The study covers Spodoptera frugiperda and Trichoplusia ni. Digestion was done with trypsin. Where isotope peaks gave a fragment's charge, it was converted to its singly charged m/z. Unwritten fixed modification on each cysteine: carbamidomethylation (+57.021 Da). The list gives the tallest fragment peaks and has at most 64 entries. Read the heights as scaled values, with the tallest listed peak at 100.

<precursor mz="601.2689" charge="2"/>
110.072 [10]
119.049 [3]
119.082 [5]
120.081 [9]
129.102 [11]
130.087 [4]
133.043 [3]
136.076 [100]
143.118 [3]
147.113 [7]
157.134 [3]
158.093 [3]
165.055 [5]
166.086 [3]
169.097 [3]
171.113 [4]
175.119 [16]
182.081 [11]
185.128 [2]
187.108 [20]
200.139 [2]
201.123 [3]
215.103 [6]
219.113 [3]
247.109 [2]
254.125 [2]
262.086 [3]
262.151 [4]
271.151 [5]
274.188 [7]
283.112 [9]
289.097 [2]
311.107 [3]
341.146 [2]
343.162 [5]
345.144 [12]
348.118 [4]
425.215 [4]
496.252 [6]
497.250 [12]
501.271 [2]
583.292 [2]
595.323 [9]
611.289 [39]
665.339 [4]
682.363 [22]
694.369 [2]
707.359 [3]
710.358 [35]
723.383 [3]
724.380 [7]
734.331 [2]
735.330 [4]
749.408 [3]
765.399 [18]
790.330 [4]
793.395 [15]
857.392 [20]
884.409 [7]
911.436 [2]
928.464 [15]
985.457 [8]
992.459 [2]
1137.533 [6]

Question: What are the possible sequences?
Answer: RNPENVM[Oxidation]YY
ID confidence: 99%
Alternative assignments: none in contention

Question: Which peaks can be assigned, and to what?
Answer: imm. Y at 136.076; y1 at 182.081; VM[Oxidation] internal at 247.109; b2-NH3 at 254.125; b2 at 271.151; M[Oxidation]Y-CO internal at 283.112; M[Oxidation]Y internal at 311.107; NPE internal at 341.146; ENV internal at 343.162; y2 at 345.144; b4 at 497.250; a5 at 583.292; b5 at 611.289; a6 at 682.363; b6 at 710.358; b7-CH4SO at 793.395; b7 at 857.392

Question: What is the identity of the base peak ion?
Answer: m/z 136.076 is identified as imm. Y, representing the immonium ion of tyrosine.

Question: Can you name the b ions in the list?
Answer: b2, b4, b5, b6 and b7.

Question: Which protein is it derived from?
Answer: N-alpha-acetyltransferase 15, NatA auxiliary subunit (LOC118271157, A0A9R0DSH6, Spodoptera frugiperda), residues 252 to 260 (other genes whose proteins hold it: 3).

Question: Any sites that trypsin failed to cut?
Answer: The missed-cleavage count is 1, with no cut after R1.